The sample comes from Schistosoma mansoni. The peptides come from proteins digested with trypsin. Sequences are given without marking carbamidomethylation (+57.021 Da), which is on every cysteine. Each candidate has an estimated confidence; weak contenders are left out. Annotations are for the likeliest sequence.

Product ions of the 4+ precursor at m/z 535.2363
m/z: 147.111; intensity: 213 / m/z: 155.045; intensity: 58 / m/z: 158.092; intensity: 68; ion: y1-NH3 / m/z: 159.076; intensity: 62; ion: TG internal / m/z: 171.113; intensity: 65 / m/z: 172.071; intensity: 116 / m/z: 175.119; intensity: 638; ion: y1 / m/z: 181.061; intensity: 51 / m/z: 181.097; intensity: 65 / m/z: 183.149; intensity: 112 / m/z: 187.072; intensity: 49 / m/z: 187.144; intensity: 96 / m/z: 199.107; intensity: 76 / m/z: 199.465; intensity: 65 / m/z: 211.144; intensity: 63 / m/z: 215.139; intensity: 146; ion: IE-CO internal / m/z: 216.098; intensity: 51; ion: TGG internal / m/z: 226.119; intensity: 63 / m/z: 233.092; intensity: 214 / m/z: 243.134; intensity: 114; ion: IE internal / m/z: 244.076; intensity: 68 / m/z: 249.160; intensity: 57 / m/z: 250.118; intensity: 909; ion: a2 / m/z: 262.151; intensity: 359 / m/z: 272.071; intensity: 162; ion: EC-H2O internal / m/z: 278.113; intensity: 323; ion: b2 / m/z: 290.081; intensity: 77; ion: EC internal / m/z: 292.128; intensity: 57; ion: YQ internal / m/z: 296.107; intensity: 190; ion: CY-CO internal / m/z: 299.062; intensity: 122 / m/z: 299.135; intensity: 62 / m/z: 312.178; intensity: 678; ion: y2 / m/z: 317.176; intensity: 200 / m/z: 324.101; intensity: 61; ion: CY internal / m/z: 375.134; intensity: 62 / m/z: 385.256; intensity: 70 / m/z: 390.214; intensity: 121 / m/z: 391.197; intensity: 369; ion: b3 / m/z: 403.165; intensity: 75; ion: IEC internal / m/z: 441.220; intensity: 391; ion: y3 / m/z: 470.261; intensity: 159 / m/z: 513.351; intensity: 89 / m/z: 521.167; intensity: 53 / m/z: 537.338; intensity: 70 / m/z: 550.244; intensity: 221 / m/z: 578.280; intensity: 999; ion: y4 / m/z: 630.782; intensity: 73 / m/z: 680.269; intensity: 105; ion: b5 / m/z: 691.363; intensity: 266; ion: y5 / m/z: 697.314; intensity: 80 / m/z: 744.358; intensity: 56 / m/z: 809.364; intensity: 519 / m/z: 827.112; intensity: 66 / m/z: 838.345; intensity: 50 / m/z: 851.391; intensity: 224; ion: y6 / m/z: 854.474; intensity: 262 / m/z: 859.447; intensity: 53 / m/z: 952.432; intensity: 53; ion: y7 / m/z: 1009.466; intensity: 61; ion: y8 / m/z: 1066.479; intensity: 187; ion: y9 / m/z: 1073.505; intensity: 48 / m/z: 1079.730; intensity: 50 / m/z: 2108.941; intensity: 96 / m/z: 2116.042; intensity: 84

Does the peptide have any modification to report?
Nope.

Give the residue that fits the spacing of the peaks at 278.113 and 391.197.
The spacing of 113.084 matches leucine or isoleucine (L/I), whose residue mass is 113.084.

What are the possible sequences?
NYIECYQTGGTCIHEHR
Match probability: 99%